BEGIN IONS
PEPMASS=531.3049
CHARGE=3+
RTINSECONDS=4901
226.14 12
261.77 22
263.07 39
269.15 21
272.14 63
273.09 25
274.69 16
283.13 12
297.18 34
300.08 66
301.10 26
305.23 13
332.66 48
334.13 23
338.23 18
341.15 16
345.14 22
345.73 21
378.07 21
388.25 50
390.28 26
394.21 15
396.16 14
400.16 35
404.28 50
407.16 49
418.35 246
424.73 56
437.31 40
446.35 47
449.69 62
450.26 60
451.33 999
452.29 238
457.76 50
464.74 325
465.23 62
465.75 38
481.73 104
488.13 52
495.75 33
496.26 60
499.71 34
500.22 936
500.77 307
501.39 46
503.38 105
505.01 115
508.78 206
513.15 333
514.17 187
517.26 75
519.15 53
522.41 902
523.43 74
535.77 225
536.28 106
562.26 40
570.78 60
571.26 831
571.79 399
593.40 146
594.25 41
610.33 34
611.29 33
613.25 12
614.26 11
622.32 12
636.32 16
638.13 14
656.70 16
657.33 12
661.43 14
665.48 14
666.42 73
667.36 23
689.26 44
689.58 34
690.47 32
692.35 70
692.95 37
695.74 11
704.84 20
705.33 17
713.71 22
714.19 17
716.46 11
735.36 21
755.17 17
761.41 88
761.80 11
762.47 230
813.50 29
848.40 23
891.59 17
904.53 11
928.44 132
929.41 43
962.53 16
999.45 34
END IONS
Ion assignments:
451.33	y1 +K[TMTpro]
522.41	y2 +A
593.40	y3 +A
390.28	y5^2+ +DA
404.28	b1 +[TMTpro]-V
666.42	b3 +FD
813.50	b4 +F
928.44	b5 +D
464.74	b5^2+
999.45	b6 +A
500.22	b6^2+
535.77	b7^2+ +A
571.26	b8^2+ +A
761.41	y5-H2O
762.47	y5-NH3
452.29	y1 13C
594.25	y3 13C
667.36	b3 13C
929.41	b5 13C
Potential peptides:
1. [TMTpro]-VFDFDAAAK[TMTpro], probability 0.99
Elemental formula: C62[13C]14H116N12[15N]4O20 | Monoisotopic mass: 1590.8903 Da | Bond coverage: 7 of 8 | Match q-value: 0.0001 | Species: Streptomyces formicae | Precursor neutral mass: 1590.893 Da | Stretches of unproven order: F2-D3

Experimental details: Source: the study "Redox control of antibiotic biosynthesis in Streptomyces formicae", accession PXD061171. Source organism: Streptomyces formicae. Sample details: material: whole-cell biomass; medium: SFM agar; time: 5 days growth. The proteins were cleaved with trypsin. Which instrument and fragmentation? Orbitrap Eclipse and CID. Fragment masses are of low resolution, good to about 0.5 m/z.